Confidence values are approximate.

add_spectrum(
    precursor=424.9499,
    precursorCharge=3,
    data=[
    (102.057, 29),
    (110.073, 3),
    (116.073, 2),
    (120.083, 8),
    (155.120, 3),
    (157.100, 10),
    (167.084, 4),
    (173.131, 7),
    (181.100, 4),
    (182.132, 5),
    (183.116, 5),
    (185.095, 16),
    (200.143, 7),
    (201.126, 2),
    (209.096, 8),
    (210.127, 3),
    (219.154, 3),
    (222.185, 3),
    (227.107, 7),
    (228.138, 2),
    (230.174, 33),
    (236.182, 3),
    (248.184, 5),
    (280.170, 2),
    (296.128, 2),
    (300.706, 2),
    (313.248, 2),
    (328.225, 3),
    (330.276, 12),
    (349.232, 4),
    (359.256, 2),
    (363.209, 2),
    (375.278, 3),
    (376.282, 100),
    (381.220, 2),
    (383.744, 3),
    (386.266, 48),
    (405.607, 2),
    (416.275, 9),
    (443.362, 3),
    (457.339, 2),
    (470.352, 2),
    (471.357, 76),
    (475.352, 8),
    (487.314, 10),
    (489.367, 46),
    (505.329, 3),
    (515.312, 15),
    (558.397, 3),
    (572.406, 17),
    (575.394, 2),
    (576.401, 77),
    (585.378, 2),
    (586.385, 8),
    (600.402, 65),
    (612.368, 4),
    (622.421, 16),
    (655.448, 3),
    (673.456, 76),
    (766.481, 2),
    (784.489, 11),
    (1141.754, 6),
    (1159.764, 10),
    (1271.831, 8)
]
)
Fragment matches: 376.28: y1 +K[+229.1629] | 489.37: y2 +I | 576.40: y3 +S | 673.46: y4 +P | 1159.76: y6 +K[+229.1629]E | 471.36: b2 +LK[+229.1629] | 236.18: b2++ | 600.40: b3 +E | 300.71: b3++ | 349.23: b4++ +P | 784.49: b5 +S | 359.26: y1-NH3 | 655.45: y4-H2O | 328.23: y4-H2O++ | 1141.75: y6-H2O | 766.48: b5-H2O | 383.74: b5-H2O++ | 443.36: a2 | 572.41: a3 | 157.10: int. PS-CO | 167.08: int. PS-H2O | 173.13: int. SI-CO | 183.12: int. SI-H2O | 185.10: int. PS | 201.13: int. SI | 209.10: int. EP-H2O | 227.11: int. EP | 487.31: int. K[+229.1629]E | 102.06: Imm-E | 230.17: intact tag
Best hit: LK[+229.1629]EPSIK[+229.1629] 0.80; or LK[+229.1629]EPSLK[+229.1629] 0.20
These differ only by I and L, which have the same mass.
Neutral mass: 1271.828 Da

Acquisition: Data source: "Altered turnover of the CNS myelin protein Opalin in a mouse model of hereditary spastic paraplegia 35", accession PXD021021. Sample source (organism): Mus musculus. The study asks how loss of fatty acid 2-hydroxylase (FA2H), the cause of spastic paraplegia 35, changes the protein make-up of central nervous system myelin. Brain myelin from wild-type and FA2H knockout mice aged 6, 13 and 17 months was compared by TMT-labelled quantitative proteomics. Sample conditions: material: brain myelin; mixed conditions: wild type and FA2H knockout at 6, 13 and 17 months. Protein cleavage by trypsin. Measurements were performed with LTQ Orbitrap Velos as the instrument. Fragment peaks have been charge-reduced to 1+ wherever their charge could be determined.